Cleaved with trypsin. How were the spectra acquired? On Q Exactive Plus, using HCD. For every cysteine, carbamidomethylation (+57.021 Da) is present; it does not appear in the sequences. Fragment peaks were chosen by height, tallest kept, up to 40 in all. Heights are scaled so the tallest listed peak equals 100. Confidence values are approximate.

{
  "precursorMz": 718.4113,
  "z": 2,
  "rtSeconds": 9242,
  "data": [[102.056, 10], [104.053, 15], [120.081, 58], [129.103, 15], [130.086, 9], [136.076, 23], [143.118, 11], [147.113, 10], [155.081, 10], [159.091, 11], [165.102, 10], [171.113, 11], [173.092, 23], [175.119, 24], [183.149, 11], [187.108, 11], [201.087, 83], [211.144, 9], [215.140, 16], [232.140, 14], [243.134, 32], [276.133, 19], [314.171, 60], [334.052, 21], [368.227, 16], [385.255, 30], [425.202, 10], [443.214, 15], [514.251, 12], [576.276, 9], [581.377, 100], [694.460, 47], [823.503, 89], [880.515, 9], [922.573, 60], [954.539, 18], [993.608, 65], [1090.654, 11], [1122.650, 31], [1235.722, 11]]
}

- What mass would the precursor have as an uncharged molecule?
  With 1.00728 as the proton mass, (m/z − 1.00728) × 2 = 1434.808 Da.

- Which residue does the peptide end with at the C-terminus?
  It is arginine (R).

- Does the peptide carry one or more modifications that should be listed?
  No modifications to list.

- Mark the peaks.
  imm E = 102.056 | int. AV-CO = 143.118 | int. AV = 171.113 | a2 = 173.092 | y1 = 175.119 | int. LP-CO = 183.149 | b2 = 201.087 | int. LP = 211.144 | int. EL-CO = 215.140 | int. EL = 243.134 | b3 = 314.171 | y3-NH3 = 368.227 | y3 = 385.255 | b4-H2O = 425.202 | b4 = 443.214 | b5 = 514.251 | y5 = 581.377 | y6 = 694.460 | y7 = 823.503 | y8 = 922.573 | y9 = 993.608 | y10 = 1122.650

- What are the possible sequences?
  #1 AELEAVELPVPIR: 0.99